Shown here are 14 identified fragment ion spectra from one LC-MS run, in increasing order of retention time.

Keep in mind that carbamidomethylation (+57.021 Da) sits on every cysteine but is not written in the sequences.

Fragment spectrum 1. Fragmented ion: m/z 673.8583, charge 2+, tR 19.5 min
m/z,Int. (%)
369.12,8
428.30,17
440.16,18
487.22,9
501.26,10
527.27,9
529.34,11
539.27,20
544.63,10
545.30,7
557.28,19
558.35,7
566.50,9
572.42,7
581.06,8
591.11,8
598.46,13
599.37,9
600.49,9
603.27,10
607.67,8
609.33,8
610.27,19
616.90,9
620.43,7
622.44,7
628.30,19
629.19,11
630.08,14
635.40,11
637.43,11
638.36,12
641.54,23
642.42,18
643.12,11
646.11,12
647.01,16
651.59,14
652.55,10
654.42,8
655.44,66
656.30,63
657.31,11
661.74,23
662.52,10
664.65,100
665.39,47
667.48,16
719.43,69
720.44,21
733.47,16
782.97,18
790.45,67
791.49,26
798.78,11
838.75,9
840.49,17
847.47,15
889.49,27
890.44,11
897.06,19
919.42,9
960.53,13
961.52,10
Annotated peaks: {"428.30": "y4", "622.44": "y6 +GH", "719.43": "y7 +P", "790.45": "y8 +A", "889.49": "y9 +V", "960.53": "y10 +A", "545.30": "y12++ +GA", "609.33": "y13++ +E", "557.28": "b6", "628.30": "b7 +A", "919.42": "b10 +PGH", "369.12": "b4-H2O", "440.16": "b5-H2O", "539.27": "b6-H2O", "610.27": "b7-H2O", "664.65": "parent-H2O++", "558.35": "b6 13C", "720.44": "y7 13C", "791.49": "y8 13C", "890.44": "y9 13C", "961.52": "y10 13C"}
Best match: EEGAAVAPGHPLAK [99%]
Theoretical neutral mass: 1345.6990 Da; Bond coverage: 8 of 13; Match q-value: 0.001; Precursor neutral mass: 1345.702 Da; Order not shown by the fragments: G3-A4, G9-H10, P11-K14

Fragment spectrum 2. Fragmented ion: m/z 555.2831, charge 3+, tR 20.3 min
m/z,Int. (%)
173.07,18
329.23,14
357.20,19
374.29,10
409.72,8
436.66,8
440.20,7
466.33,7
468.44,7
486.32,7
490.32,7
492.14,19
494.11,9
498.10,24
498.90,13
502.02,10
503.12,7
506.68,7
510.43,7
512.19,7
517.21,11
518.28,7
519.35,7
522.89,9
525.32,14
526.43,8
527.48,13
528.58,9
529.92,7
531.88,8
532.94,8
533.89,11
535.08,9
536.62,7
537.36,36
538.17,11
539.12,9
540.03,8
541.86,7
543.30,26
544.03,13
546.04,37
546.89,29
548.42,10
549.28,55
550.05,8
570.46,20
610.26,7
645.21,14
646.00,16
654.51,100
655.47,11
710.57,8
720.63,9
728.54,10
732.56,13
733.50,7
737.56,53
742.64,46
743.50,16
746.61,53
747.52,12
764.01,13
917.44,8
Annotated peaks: {"173.07": "y2 +PG", "357.20": "y4 +PS", "525.32": "y6 +PA", "917.44": "y10", "720.63": "y15++", "764.01": "y16++ +S", "610.26": "b6", "374.29": "b7++ +H", "409.72": "b8++ +A", "466.33": "b9++ +L", "502.02": "b10++ +A", "570.46": "b11++ +H", "654.51": "b13++ +PA", "746.61": "b15++ +PS", "737.56": "b15-H2O++", "549.28": "parent-H2O+++"}
Best match: HSASNLHALAHPAPSPG [99%]
Theoretical neutral mass: 1662.8227 Da; Bond coverage: 10 of 16; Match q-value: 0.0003; Precursor neutral mass: 1662.827 Da; Order not shown by the fragments: A3-L6, P12-A13, P14-S15, P16-G17

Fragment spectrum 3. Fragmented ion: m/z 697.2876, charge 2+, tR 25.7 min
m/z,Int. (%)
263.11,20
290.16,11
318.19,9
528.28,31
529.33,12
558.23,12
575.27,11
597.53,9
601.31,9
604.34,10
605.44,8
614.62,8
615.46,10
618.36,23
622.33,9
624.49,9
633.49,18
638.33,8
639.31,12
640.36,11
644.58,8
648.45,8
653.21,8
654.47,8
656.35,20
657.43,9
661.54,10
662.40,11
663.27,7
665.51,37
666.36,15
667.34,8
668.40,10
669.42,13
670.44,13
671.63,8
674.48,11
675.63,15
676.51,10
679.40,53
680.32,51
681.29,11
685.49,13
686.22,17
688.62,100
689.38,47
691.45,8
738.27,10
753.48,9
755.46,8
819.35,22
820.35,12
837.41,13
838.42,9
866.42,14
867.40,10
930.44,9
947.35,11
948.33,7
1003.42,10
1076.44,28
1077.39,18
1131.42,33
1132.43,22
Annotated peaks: {"263.11": "y2 +PM[Oxidation]", "528.28": "y4 +HQ", "656.35": "y5 +Q", "819.35": "y6 +Y", "947.35": "y7 +Q", "1076.44": "y8 +E", "604.34": "y9++ +M", "318.19": "b2 +WM", "575.27": "b4 +EQ", "738.27": "b5 +Y", "866.42": "b6 +Q", "1003.42": "b7 +H", "1131.42": "b8 +Q", "638.33": "y5-H2O", "558.23": "b4-NH3", "290.16": "a2", "688.62": "parent-H2O++", "529.33": "y4 13C", "657.43": "y5 13C", "820.35": "y6 13C", "948.33": "y7 13C", "1077.39": "y8 13C", "1132.43": "b8 13C"}
Best match: WMEQYQHQPM[Oxidation] [99%]
Theoretical neutral mass: 1392.5591 Da; Bond coverage: 8 of 9; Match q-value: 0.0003; Precursor neutral mass: 1392.561 Da; Order not shown by the fragments: P9-M10

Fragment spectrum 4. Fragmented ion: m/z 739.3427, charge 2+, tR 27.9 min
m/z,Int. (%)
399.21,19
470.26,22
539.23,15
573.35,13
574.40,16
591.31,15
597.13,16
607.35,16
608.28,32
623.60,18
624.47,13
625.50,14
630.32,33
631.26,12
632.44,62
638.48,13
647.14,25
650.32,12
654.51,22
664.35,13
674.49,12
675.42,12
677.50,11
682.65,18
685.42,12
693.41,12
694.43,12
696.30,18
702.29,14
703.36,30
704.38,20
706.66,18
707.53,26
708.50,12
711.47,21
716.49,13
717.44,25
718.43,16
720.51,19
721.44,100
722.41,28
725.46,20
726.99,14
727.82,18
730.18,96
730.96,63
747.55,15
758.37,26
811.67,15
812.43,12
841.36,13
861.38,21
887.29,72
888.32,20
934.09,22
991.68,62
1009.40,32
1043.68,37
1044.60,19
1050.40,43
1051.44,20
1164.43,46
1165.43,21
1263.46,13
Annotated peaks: {"399.21": "y4", "470.26": "y5 +A", "630.32": "y6 +C", "758.37": "y7 +Q", "887.29": "y8 +E", "1050.40": "y9 +Y", "1164.43": "y10 +N", "1263.46": "y11 +V", "632.44": "y11++", "591.31": "b5", "573.35": "b5-H2O", "702.29": "b6-H2O", "703.36": "b6-NH3", "730.18": "parent-H2O++", "631.26": "y6 13C", "888.32": "y8 13C", "1051.44": "y9 13C", "1165.43": "y10 13C"}
Best match: LTVNYEQCASGVH [99%]
Theoretical neutral mass: 1476.6667 Da; Bond coverage: 8 of 12; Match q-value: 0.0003; Precursor neutral mass: 1476.671 Da; Order not shown by the fragments: L1-T2, S10-H13

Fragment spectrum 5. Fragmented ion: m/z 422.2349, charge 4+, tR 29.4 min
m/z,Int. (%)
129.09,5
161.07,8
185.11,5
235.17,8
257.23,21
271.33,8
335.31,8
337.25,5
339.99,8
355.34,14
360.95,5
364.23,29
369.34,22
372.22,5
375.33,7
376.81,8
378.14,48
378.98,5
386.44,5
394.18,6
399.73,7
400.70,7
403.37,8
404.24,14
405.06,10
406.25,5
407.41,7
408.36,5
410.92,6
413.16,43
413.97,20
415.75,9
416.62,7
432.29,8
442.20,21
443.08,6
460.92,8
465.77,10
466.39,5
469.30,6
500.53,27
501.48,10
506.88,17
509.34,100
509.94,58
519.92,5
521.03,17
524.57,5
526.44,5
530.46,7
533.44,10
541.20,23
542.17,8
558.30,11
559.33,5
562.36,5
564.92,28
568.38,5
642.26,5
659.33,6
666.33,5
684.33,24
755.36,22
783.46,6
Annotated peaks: {"432.29": "y4", "533.44": "y5 +T", "783.46": "y7 +HI", "460.92": "y8++ +H", "509.34": "y9++ +P", "339.99": "y9+++", "415.75": "y11+++ +VQ", "506.88": "y13+++ +LC", "442.20": "b4", "541.20": "b5 +V", "521.03": "b9++", "443.08": "b4 13C", "542.17": "b5 13C"}
Best match: PALCVQPHHITVSVK [99%]
Theoretical neutral mass: 1684.9083 Da; Bond coverage: 9 of 14; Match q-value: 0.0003; Precursor neutral mass: 1684.910 Da; Order not shown by the fragments: P1-A2, L3-C4, V12-K15

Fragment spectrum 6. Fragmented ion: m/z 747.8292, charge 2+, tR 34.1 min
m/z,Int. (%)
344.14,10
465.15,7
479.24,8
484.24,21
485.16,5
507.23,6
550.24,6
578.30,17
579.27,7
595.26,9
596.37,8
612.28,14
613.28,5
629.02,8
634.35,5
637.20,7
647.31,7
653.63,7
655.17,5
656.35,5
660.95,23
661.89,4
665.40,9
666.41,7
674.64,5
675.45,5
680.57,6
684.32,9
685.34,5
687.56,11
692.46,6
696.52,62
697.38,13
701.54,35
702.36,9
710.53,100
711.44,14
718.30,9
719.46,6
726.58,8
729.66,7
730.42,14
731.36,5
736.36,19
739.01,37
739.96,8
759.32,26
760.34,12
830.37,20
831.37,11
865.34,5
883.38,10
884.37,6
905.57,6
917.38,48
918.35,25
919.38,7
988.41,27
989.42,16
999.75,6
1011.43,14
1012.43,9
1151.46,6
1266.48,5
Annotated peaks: {"484.24": "y5", "612.28": "y6 +Q", "759.32": "y7 +F", "830.37": "y8 +A", "917.38": "y9 +S", "988.41": "y10 +A", "1151.46": "y11 +Y", "1266.48": "y12 +D", "344.14": "b3 +LDD", "507.23": "b4 +Y", "578.30": "b5 +A", "665.40": "b6 +S", "736.36": "b7 +A", "883.38": "b8 +F", "1011.43": "b9 +Q", "660.95": "b12++ +GHD", "710.53": "b13++ +V", "595.26": "y6-NH3", "647.31": "b6-H2O", "718.30": "b7-H2O", "865.34": "b8-H2O", "701.54": "b13-H2O++", "479.24": "a4", "550.24": "a5", "637.20": "a6", "739.01": "parent-H2O++", "485.16": "y5 13C", "579.27": "b5 13C", "613.28": "y6 13C", "760.34": "y7 13C", "831.37": "y8 13C", "884.37": "b8 13C", "918.35": "y9 13C", "989.42": "y10 13C", "1012.43": "b9 13C"}
Best match: LDDYASAFQGHDVG [99%]
Theoretical neutral mass: 1493.6423 Da; Bond coverage: 10 of 13; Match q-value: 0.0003; Precursor neutral mass: 1493.644 Da; Order not shown by the fragments: L1-D2, G10-D12

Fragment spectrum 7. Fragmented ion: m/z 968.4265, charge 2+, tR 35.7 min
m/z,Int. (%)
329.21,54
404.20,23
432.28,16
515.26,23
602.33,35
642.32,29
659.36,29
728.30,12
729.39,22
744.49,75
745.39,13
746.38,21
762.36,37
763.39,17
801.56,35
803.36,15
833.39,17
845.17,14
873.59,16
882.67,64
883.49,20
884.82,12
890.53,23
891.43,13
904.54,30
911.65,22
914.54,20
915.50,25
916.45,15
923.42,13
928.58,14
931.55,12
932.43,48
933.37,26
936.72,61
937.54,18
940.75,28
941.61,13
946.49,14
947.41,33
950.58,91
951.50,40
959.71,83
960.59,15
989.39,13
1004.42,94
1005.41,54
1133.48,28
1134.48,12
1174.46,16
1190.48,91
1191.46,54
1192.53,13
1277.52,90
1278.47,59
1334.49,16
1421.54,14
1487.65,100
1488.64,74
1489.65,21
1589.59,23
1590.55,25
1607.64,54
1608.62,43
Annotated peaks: {"329.21": "y3 +RPG", "515.26": "y4 +W", "602.33": "y5 +S", "762.36": "y6 +C", "833.39": "y7 +A", "890.53": "y8 +G", "947.41": "y9 +G", "1004.42": "y10 +G", "1133.48": "y11 +E", "1190.48": "y12 +G", "1277.52": "y13 +S", "1487.65": "y15 +PL", "744.49": "y15++", "801.56": "y16++ +N", "911.65": "y18++ +GY", "659.36": "b7", "746.38": "b8 +S", "803.36": "b9 +G", "932.43": "b10 +E", "989.39": "b11 +G", "1174.46": "b14 +GGA", "1334.49": "b15 +C", "1421.54": "b16 +S", "1607.64": "b17 +W", "432.28": "b5-NH3", "642.32": "b7-NH3", "728.30": "b8-H2O", "729.39": "b8-NH3", "1589.59": "b17-H2O", "1590.55": "b17-NH3", "882.67": "b18++ or y17++", "959.71": "parent-H2O++", "763.39": "y6 13C", "891.43": "y8 13C", "933.37": "b10 13C", "1005.41": "y10 13C", "1134.48": "y11 13C", "1191.46": "y12 13C", "1278.47": "y13 13C", "1488.64": "y15 13C", "1608.62": "b17 13C"}
Best match: GGGYNPLSGEGGGACSWRPG [99%]
Theoretical neutral mass: 1934.8330 Da; Bond coverage: 14 of 19; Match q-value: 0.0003; Precursor neutral mass: 1934.838 Da; Order not shown by the fragments: G3-Y4, P6-L7, R18-G20

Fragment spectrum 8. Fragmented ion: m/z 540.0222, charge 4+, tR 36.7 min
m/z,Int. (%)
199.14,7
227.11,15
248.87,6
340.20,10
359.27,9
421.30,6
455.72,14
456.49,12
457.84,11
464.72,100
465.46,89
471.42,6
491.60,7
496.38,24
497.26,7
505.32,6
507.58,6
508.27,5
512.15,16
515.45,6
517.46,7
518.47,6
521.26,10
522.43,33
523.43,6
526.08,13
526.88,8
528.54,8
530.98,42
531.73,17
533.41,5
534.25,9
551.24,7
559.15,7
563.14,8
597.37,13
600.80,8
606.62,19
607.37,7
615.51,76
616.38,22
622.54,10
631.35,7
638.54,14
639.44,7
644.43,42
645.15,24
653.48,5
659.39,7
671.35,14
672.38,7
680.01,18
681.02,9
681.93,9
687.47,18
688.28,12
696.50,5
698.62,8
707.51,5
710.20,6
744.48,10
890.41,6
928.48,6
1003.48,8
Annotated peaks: {"359.27": "y3 +ALR", "496.38": "y4 +H", "248.87": "y4++", "597.37": "y5 +T", "744.48": "y6 +F", "928.48": "y8 +PS", "464.72": "y8++", "522.43": "y9++ +D", "622.54": "y11++ +SL", "680.01": "y12++ +D", "644.43": "y17+++", "687.47": "y18+++ +E", "227.11": "b2 +PE", "340.20": "b3 +L", "671.35": "b6 +MAE", "457.84": "b8++ +KD", "615.51": "b11++ +SLD", "707.51": "b13++ +PS", "199.14": "a2", "497.26": "y4 13C", "672.38": "b6 13C"}
Best match: PELMAEKDSLDPSFTHALR [99%]
Theoretical neutral mass: 2156.0572 Da; Bond coverage: 12 of 18; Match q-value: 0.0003; Precursor neutral mass: 2156.060 Da; Order not shown by the fragments: M4-E6, S9-L10, P12-S13, A17-R19

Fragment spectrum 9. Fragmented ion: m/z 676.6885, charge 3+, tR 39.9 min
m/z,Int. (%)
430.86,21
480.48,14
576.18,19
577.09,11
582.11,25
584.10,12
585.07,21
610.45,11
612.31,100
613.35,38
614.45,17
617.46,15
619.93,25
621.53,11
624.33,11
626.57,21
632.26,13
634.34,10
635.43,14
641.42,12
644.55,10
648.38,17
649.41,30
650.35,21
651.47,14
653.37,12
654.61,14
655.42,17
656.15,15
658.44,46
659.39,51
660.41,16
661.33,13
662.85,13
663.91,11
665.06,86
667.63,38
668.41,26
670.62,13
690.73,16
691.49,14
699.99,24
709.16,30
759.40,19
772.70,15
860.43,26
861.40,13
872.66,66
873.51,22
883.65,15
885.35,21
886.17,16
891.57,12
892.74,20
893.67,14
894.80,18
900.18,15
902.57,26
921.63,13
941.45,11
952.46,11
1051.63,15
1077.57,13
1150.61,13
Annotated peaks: {"612.31": "y6", "759.40": "y7 +M[Oxidation]", "860.43": "y8 +T", "480.48": "y9++ +V", "772.70": "y14++", "585.07": "b10++", "635.43": "b11++ +T", "709.16": "b12++ +M[Oxidation]", "952.46": "b8-H2O", "613.35": "y6 13C", "861.40": "y8 13C"}
Best match: EELIDKLEVVTM[Oxidation]PSPSPK [99%]
Theoretical neutral mass: 2027.0497 Da; Bond coverage: 5 of 17; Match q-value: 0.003; Precursor neutral mass: 2027.044 Da; Order not shown by the fragments: E1-I4, D5-V9, P13-K18

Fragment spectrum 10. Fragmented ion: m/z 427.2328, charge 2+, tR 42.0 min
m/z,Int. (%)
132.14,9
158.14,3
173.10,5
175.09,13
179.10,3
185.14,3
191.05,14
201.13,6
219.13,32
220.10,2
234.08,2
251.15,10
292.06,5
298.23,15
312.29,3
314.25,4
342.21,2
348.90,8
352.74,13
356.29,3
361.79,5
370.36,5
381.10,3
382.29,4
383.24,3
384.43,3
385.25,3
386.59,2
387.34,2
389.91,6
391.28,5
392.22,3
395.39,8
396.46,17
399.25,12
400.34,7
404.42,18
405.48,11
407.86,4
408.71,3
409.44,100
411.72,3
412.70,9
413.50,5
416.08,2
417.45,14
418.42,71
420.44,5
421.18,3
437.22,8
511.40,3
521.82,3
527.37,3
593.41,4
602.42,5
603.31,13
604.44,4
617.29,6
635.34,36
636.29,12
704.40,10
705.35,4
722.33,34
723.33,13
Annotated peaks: {"132.14": "y1 +L", "219.13": "y2 +S", "603.31": "y5 +WPT", "251.15": "b2 +LH", "437.22": "b3 +W", "635.34": "b5 +PT", "722.33": "b6 +S", "201.13": "y2-H2O", "399.25": "y4-H2O", "617.29": "b5-H2O", "704.40": "b6-H2O", "418.42": "parent-H2O++", "604.44": "y5 13C", "636.29": "b5 13C", "705.35": "b6-H2O 13C", "723.33": "b6 13C"}
Best match: LHWPTSL [99%]
Theoretical neutral mass: 852.4494 Da; Bond coverage: 4 of 6; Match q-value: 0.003; Precursor neutral mass: 852.451 Da; Order not shown by the fragments: L1-H2, P4-T5

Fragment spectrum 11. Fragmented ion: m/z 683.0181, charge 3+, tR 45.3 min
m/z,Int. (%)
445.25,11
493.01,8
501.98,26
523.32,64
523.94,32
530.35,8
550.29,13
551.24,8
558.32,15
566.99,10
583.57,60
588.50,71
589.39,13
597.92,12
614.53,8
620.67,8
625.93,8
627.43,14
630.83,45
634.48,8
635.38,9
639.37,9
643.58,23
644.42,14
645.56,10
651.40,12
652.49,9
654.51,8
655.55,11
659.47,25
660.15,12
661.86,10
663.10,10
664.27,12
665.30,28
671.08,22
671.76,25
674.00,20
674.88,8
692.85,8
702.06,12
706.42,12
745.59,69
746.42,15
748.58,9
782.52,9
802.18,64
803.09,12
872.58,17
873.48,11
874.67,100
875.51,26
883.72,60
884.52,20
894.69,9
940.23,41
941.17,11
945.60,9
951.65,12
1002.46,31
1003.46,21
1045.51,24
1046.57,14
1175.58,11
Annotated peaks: {"706.42": "y6", "1045.51": "y9 +PEI", "523.32": "y9++", "566.99": "y10++ +S", "802.18": "b7", "1002.46": "b9 +LS", "501.98": "b9++", "550.29": "b10++ +P", "894.69": "b16++", "493.01": "b9-H2O++", "803.09": "b7 13C", "1003.46": "b9 13C", "1046.57": "y9 13C"}
Best match: FHVFVGDLSPEITTEDIK [90%]
Theoretical neutral mass: 2046.0310 Da; Bond coverage: 6 of 17; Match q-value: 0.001; Precursor neutral mass: 2046.032 Da; Order not shown by the fragments: F1-D7, E11-I12, T13-D16, I17-K18

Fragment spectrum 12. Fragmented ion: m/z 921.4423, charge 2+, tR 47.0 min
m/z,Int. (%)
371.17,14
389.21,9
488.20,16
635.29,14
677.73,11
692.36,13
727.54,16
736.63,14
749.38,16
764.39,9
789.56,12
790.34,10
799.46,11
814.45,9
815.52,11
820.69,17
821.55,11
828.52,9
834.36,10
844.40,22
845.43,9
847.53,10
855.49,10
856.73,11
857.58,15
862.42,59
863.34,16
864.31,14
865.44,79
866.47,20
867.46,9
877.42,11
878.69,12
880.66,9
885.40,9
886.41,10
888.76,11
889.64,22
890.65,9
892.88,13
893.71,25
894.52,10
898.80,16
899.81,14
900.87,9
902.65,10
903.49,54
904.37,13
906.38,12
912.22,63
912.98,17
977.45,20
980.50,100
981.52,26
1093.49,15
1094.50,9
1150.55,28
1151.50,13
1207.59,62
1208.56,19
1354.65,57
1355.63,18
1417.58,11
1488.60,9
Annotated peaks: {"865.44": "y9", "980.50": "y10 +D", "1093.49": "y11 +I", "1150.55": "y12 +G", "1207.59": "y13 +G", "1354.65": "y14 +F", "727.54": "y15++ +V", "820.69": "y16++ +W", "389.21": "b3 +DSW", "488.20": "b4 +V", "635.29": "b5 +F", "692.36": "b6 +G", "749.38": "b7 +G", "862.42": "b8 +I", "977.45": "b9 +D", "1417.58": "b14", "1488.60": "b15 +A", "371.17": "b3-H2O", "844.40": "b8-H2O", "834.36": "a8", "912.22": "parent-H2O++", "845.43": "b8-H2O 13C", "863.34": "b8 13C", "866.47": "y9 13C", "981.52": "y10 13C", "1094.50": "y11 13C", "1151.50": "y12 13C", "1208.56": "y13 13C", "1355.63": "y14 13C"}
Best match: DSWVFGGIDPQSGAAVVH [99%]
Theoretical neutral mass: 1840.8744 Da; Bond coverage: 10 of 17; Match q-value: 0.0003; Precursor neutral mass: 1840.870 Da; Order not shown by the fragments: D1-S2, P10-A14, V16-H18

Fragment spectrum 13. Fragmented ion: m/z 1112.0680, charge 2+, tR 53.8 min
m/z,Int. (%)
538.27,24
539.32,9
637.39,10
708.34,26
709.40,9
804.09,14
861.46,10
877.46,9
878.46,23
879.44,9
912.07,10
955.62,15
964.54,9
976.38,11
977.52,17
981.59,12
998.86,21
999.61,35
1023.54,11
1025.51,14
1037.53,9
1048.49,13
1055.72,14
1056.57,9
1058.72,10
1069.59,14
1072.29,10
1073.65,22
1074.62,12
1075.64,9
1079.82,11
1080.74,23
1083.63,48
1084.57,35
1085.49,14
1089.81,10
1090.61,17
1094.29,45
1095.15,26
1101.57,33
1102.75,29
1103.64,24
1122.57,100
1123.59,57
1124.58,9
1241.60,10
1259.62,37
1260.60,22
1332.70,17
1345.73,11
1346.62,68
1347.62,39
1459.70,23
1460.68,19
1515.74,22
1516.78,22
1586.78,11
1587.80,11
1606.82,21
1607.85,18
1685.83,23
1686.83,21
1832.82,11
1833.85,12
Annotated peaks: {"538.27": "y4", "637.39": "y5 +V", "708.34": "y6 +A", "878.46": "y8 +GI", "1025.51": "y9 +F", "1122.57": "y10 +P", "1259.62": "y11 +H", "1346.62": "y12 +S", "1459.70": "y13 +L", "1606.82": "y14 +F", "804.09": "y14++", "912.07": "y16++ +TD", "955.62": "y17++ +S", "1055.72": "y19++ +IS", "877.46": "b8", "964.54": "b9 +S", "1101.57": "b10 +H", "1345.73": "b12 +PF", "1515.74": "b14 +GI", "1586.78": "b15 +A", "1685.83": "b16 +V", "1832.82": "b17 +F", "981.59": "b18++ +E", "1241.60": "y11-H2O", "861.46": "y8-NH3 or y15++", "539.32": "y4 13C", "709.40": "y6 13C", "879.44": "y8 13C", "1102.75": "b10 13C", "1123.59": "y10 13C", "1260.60": "y11 13C", "1347.62": "y12 13C", "1460.68": "y13 13C", "1516.78": "b14 13C", "1587.80": "b15 13C", "1607.85": "y14 13C", "1686.83": "b16 13C", "1833.85": "b17 13C"}
Best match: LISSTDFLSHPFGIAVFEDK [99%]
Theoretical neutral mass: 2222.1259 Da; Bond coverage: 15 of 19; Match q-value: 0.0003; Precursor neutral mass: 2222.121 Da; Order not shown by the fragments: I2-S3, T5-D6, G13-I14, D19-K20

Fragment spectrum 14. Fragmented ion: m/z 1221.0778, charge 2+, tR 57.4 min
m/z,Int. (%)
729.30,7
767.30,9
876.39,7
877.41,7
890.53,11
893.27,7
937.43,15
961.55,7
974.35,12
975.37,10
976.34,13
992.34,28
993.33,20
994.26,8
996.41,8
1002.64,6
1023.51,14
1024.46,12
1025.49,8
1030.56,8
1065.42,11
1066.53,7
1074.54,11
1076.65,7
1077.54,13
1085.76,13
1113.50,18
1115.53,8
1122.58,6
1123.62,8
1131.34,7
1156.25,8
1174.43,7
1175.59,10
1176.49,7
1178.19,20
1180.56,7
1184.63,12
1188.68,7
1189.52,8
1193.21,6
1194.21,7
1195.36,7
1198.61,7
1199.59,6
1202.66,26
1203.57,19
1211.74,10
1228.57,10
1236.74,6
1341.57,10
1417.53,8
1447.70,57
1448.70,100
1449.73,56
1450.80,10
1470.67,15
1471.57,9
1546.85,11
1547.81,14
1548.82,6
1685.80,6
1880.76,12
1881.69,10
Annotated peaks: {"767.30": "y5", "937.43": "y7 +GL", "1065.42": "y8 +Q", "1228.57": "y9 +Y", "1341.57": "y10 +L", "1470.67": "y11 +E", "1880.76": "y15", "1184.63": "a11", "1211.74": "parent-H2O++", "1066.53": "y8 13C", "1471.57": "y11 13C", "1881.69": "y15 13C"}
Best match: GFLNQPVDVELYQGLWDMCR at M+1 [90%]
Theoretical neutral mass: 2439.1351 Da; Bond coverage: 7 of 19; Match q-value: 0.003; Precursor neutral mass: 2440.141 Da (M+1 peak); Order not shown by the fragments: G1-Q5, P6-V9, G14-L15, W16-R20

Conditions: Sample details: run type: standard; material: synthetic tryptic peptide pool. How were the spectra acquired? On Orbitrap Fusion ETD, using CID. Low-resolution MS/MS; allow 0.5 m/z on fragment masses. These are synthetic peptides, not a digest.